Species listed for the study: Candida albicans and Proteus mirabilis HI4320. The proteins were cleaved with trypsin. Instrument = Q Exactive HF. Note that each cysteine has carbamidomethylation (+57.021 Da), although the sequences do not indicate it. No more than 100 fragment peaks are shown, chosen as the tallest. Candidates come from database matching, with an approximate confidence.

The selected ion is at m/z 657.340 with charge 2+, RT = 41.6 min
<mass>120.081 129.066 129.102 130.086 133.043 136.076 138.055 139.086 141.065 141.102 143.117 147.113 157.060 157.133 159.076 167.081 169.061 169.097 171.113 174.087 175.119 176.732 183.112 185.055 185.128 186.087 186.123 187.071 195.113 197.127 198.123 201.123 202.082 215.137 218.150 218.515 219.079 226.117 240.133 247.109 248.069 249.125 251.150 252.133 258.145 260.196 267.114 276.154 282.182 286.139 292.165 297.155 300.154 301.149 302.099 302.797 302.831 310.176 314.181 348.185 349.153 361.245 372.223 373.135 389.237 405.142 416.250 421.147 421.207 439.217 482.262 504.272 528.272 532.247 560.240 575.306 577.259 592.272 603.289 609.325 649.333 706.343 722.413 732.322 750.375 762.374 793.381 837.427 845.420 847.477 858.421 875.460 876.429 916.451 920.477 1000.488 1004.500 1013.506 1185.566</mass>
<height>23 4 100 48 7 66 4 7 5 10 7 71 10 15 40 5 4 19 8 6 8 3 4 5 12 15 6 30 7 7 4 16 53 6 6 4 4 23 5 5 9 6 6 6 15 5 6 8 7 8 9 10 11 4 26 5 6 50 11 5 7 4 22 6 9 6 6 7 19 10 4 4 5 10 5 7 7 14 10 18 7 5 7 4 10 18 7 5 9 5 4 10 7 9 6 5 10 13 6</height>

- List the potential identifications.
  KGQYDIGIEYK (prob. 99%)

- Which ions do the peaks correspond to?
  129.102 = y1-H2O, 130.086 = y1-NH3, 136.076 = Y immonium, 147.113 = y1, 169.097 = b2-NH3, 186.123 = b2, 286.139 = int DIG, 292.165 = y2-H2O, 297.155 = b3-NH3, 300.154 = int GIE, 310.176 = y2, 314.181 = b3, 421.207 = y3-H2O, 439.217 = y3, 592.272 = b5, 609.325 = y5, 722.413 = y6, 762.374 = b7, 837.427 = y7, 858.421 = b8-NH3, 875.460 = b8, 1000.488 = y8, 1004.500 = b9, 1185.566 = y10
Probable second peptide in the scan: DADAM[Oxidation]SMADIEK [z=2] - 187.071 = b2, 276.154 = y2, 302.099 = b3, 373.135 = b4, 389.237 = y3, 575.306 = y5, 706.343 = y6